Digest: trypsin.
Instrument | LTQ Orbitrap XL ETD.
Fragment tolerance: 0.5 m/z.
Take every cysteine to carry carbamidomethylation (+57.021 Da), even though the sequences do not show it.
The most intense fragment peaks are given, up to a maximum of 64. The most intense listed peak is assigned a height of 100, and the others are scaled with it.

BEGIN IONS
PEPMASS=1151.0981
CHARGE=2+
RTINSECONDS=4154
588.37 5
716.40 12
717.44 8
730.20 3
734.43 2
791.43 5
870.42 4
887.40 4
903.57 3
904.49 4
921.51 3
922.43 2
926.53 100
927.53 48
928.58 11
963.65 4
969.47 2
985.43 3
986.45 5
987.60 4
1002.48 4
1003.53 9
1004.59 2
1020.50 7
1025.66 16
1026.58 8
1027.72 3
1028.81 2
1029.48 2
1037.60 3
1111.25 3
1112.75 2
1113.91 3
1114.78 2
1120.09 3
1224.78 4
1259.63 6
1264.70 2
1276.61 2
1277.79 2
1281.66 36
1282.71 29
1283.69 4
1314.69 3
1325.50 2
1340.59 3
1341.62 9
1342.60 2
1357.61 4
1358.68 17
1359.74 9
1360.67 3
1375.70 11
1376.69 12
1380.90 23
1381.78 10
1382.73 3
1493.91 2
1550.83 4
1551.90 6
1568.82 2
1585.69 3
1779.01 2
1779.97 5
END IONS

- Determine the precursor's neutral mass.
  Result 2300.182 Da; calc: (m/z − 1.00728) × 2.

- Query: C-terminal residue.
  R, arginine.

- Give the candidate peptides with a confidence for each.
  1. NNFFGGNGIVGAQVPIGAGLGWR (very strong, 99%)

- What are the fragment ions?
  y5 at 588.37, y7 at 716.40, b7-NH3 at 734.43, b8-NH3 at 791.43, b9-H2O at 903.57, b9-NH3 at 904.49, b9 at 921.51, b9 M+1 at 922.43, y9 at 926.53, y9 M+1 at 927.53, y20 2+ at 963.65, b10-H2O at 1002.48, b10-NH3 at 1003.53, b10-NH3 M+1 at 1004.59, b10 at 1020.50, y10 at 1025.66, y10 M+1 at 1026.58, y12 at 1224.78, b13-NH3 at 1259.63, y13-NH3 at 1264.70, b13 at 1276.61, b13 M+1 at 1277.79, y13 at 1281.66, y13 M+1 at 1282.71, b14-H2O at 1357.61, b14-NH3 at 1358.68, b14-NH3 M+1 at 1359.74, b14 at 1375.70, y14 at 1380.90, y14 M+1 at 1381.78, y15 at 1493.91, y16 at 1550.83, b16-NH3 at 1568.82, b16 at 1585.69, y19 at 1779.01

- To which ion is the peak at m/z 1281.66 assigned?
  Assignment for m/z 1281.66: y13, i.e. the last 13 residues (GAQVPIGAGLGWR), charge 1+.

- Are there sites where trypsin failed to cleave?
  No missed cleavages.

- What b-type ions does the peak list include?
  b9, b10, b13, b14 and b16.

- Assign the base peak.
  For m/z 926.53, the assignment is y9: the last 9 residues (PIGAGLGWR), charge 1+.